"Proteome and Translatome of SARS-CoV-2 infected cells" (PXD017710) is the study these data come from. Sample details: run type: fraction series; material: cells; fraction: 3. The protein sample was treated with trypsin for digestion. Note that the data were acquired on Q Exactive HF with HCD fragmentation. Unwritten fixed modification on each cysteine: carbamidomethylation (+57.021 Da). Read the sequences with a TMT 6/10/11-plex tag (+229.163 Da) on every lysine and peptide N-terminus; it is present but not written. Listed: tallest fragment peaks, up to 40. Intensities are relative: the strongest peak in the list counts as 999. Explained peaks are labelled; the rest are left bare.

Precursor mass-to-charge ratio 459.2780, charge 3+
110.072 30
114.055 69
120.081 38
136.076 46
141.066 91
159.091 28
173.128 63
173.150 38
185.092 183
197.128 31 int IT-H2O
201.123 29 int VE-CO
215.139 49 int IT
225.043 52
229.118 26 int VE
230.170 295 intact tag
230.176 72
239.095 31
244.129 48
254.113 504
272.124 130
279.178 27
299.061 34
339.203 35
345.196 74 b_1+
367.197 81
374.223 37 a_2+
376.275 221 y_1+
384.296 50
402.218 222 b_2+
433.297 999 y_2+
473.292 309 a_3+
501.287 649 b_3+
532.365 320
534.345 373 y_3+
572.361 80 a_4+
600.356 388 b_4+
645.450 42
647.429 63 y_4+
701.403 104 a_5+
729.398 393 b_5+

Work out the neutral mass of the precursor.
1374.812 Da. Working: subtract the proton mass 1.00728 from the m/z, then multiply by 3.

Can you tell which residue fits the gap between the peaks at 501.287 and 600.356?
The separation is 99.069, consistent with valine (V) at residue mass 99.068.

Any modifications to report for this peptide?
The answer is no.

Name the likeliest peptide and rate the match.
* DGVVEITGK (confidence 99%)

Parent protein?
Heat shock protein beta-1 (HSPB1, P04792), residues 115 to 123.

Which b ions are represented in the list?
b1, b2, b3, b4 and b5.

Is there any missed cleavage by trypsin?
No.